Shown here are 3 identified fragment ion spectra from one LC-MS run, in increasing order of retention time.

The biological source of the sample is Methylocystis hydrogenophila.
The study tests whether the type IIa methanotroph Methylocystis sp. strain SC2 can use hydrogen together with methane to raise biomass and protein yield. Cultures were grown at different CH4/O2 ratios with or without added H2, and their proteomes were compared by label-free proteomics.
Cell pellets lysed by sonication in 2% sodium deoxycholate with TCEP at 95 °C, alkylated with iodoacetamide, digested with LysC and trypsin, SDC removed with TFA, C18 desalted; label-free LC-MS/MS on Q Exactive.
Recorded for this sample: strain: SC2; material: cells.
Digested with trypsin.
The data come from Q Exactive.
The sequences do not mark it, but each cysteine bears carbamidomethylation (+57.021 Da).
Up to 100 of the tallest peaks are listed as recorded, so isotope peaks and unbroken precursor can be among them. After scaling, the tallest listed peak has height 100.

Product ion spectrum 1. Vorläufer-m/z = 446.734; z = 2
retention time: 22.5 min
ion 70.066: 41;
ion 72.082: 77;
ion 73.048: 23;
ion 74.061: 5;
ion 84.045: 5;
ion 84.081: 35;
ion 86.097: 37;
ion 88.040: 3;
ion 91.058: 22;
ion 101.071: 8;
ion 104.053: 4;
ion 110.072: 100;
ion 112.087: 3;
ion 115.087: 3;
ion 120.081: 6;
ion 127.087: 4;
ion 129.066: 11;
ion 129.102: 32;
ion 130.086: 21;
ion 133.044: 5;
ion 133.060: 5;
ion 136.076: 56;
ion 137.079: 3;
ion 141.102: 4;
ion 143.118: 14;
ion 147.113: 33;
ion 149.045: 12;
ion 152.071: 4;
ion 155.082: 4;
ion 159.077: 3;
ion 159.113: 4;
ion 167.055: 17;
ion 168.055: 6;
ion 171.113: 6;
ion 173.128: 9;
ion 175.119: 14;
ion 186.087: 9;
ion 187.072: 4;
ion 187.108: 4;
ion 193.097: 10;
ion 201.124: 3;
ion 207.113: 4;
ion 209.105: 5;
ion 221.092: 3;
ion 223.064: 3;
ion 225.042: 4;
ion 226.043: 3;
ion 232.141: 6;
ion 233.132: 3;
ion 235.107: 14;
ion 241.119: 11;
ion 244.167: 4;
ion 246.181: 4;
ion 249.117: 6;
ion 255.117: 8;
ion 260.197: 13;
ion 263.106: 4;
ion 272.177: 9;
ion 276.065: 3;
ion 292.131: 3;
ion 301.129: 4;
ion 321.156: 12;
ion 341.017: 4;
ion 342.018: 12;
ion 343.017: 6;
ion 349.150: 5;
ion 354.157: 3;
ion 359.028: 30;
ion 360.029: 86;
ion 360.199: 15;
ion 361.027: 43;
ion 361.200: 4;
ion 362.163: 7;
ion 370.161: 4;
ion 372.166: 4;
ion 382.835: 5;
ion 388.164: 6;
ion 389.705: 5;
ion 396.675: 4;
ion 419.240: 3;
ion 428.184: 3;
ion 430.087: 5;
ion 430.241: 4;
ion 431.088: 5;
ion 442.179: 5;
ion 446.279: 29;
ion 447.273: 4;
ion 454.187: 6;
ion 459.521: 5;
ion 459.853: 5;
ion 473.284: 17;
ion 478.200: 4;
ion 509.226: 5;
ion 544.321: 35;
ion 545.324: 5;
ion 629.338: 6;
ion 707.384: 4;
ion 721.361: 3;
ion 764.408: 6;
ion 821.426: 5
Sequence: AGGYAIQGR
Match probability: 99%
Modifications: none | Elemental formula: C38H61N13O12
Ions assigned: 84.045 = Q-NH3 immonium | 86.097 = L/I immonium | 101.071 = a2 | 112.087 = R-NH3 immonium | 129.066 = b2 | 136.076 = Y immonium | 137.079 = Y immonium+i | 175.119 = y1 | 186.087 = b3 | 232.141 = y2 | 321.156 = a4 | 349.150 = b4 | 360.199 = y3 | 361.200 = y3+i | 473.284 = y4 | 544.321 = y5 | 545.324 = y5+i | 707.384 = y6 | 764.408 = y7 | 821.426 = y8

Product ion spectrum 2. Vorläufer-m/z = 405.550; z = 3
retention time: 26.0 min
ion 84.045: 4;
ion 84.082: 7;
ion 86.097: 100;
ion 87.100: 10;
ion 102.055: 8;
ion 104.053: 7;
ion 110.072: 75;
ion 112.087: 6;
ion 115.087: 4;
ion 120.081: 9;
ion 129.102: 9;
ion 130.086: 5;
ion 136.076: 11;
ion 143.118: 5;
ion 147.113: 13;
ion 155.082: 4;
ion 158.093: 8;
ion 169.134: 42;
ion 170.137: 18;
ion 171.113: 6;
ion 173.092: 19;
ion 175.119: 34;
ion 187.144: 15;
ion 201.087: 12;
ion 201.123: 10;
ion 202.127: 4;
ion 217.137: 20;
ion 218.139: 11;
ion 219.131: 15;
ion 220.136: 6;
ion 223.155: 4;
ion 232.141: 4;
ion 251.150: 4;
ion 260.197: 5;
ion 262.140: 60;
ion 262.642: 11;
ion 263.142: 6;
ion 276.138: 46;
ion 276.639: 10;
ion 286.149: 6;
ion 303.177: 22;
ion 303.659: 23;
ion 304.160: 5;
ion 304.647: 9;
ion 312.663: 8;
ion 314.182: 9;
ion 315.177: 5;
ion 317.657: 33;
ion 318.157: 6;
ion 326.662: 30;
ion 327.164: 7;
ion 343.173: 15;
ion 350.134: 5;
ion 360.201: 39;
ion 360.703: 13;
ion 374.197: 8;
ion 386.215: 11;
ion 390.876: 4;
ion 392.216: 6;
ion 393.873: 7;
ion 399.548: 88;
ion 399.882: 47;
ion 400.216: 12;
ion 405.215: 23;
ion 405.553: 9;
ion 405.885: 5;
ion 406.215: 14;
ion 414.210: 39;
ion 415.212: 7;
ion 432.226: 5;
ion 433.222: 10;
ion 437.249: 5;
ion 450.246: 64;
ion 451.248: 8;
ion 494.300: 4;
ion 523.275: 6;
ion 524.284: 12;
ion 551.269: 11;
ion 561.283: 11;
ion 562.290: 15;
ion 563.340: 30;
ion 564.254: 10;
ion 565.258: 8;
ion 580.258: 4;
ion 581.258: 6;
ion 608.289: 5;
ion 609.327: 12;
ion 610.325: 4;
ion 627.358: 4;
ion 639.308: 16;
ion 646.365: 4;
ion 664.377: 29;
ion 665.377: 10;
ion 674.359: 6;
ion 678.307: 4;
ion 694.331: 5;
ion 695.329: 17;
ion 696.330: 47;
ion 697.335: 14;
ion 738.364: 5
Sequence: RGEAHTLFGAR
Match probability: 99%
Modifications: none | Elemental formula: C52H83N19O15
Ions assigned: 84.045 = E-H2O immonium | 86.097 = L/I immonium | 87.100 = L/I immonium+i | 102.055 = E immonium | 110.072 = H immonium | 112.087 = R-NH3 immonium | 120.081 = F immonium | 158.093 = y1-NH3 | 173.092 = int EA-CO | 175.119 = y1 | 201.087 = int EA | 276.138 = b5²⁺ | 276.639 = b5²⁺+i | 286.149 = y3-NH3 | 303.177 = y3 | 315.177 = a3 | 317.657 = b6-H2O²⁺ | 318.157 = b6-H2O²⁺+i | 326.662 = b6²⁺ | 327.164 = b6²⁺+i | 343.173 = b3 | 374.197 = b7-H2O²⁺ | 386.215 = a4 | 392.216 = y7-H2O²⁺ | 399.548 = precursor-H2O³⁺ | 399.882 = precursor-H2O³⁺+i | 400.216 = precursor-H2O³⁺+2i | 405.553 = precursor³⁺ | 405.885 = precursor³⁺+i | 414.210 = b4 | 415.212 = b4+i | 433.222 = y4-NH3 | 450.246 = y4 | 451.248 = y4+i | 523.275 = a5 | 551.269 = b5 | 646.365 = y6-H2O | 664.377 = y6 | 665.377 = y6+i

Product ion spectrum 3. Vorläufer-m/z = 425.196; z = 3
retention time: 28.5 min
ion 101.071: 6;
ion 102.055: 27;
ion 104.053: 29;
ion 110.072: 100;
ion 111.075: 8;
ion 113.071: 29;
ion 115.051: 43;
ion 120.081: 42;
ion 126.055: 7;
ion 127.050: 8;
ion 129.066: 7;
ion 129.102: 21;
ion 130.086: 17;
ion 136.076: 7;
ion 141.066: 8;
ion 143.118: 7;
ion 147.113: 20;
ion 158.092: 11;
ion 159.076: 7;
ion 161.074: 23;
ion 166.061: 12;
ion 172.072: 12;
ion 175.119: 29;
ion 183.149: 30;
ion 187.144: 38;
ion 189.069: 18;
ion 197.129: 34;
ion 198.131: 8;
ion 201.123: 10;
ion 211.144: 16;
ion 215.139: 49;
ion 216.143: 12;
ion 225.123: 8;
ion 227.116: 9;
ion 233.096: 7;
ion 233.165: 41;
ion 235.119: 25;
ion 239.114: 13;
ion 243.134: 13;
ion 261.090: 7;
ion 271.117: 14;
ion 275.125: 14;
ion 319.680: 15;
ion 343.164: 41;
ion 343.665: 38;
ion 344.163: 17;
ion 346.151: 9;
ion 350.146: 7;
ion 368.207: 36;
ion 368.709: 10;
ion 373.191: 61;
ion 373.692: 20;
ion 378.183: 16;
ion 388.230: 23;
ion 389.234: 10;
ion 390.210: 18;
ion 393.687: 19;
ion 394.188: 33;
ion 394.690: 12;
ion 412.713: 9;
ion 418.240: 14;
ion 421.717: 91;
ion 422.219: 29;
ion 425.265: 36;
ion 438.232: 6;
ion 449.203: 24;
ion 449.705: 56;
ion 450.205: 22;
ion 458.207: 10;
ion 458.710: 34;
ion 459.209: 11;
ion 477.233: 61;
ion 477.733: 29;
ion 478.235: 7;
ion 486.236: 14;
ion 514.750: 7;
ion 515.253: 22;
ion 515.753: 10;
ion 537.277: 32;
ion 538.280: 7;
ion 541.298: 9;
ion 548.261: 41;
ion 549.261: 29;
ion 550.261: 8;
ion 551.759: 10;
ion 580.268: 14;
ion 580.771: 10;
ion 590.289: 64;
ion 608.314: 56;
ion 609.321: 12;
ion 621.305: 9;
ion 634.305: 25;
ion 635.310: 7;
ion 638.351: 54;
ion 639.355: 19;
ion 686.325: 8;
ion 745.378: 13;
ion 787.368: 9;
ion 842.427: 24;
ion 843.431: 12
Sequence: GGGMEPHAFSGAR
Match probability: 99%
Modifications: none | Elemental formula: C53H80N18O17S
Ions assigned: 102.055 = E immonium | 104.053 = M immonium | 110.072 = H immonium | 111.075 = H immonium+i | 115.051 = b2 | 120.081 = F immonium | 158.092 = y1-NH3 | 172.072 = b3 | 175.119 = y1 | 373.191 = y7²⁺ | 373.692 = y7²⁺+i | 390.210 = y4 | 412.713 = y8-H2O²⁺ | 421.717 = y8²⁺ | 422.219 = y8²⁺+i | 477.233 = y9-H2O²⁺ | 477.733 = y9-H2O²⁺+i | 478.235 = y9-H2O²⁺+2i | 486.236 = y9²⁺ | 537.277 = y5 | 538.280 = y5+i | 551.759 = y10²⁺ | 580.268 = y11²⁺ | 580.771 = y11²⁺+i | 608.314 = y6 | 609.321 = y6+i | 745.378 = y7 | 842.427 = y8 | 843.431 = y8+i